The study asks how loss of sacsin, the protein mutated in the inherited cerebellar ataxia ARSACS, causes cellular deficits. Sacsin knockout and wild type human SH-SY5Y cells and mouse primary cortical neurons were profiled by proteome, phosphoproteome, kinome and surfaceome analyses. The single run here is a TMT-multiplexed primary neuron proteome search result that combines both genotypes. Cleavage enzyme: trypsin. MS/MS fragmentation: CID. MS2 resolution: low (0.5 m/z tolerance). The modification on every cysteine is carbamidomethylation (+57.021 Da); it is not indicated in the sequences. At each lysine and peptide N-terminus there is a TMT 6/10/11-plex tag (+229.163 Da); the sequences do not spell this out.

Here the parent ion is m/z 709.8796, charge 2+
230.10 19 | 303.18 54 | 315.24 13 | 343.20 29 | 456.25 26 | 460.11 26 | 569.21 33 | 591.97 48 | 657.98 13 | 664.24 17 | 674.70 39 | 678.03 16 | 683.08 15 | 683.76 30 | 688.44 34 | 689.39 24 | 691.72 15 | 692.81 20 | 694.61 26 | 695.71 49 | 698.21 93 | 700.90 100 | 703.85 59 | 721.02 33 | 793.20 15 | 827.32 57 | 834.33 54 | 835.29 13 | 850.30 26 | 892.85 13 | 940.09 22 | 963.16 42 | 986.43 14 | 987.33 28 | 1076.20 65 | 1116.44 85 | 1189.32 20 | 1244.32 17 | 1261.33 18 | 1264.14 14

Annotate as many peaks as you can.
303.18  y2 +QR
591.97  y4 +CE
721.02  y5 +E
850.30  y6 +E
963.16  y7 +L
1076.20  y8 +L
343.20  b1 +L
456.25  b2 +L
569.21  b3 +L
698.21  b4 +E
827.32  b5 +E
987.33  b6 +C
1116.44  b7 +E
1244.32  b8 +Q
315.24  a1
700.90  precursor-H2O++

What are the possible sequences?
LLLEECEQR
Certainty: 99%

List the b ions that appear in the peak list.
b1, b2, b3, b4, b5, b6, b7 and b8.

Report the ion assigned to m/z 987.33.
Identity of m/z 987.33: b6 - the first 6 residues (LLLEEC), charge 1+.

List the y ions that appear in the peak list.
y2, y4, y5, y6, y7 and y8.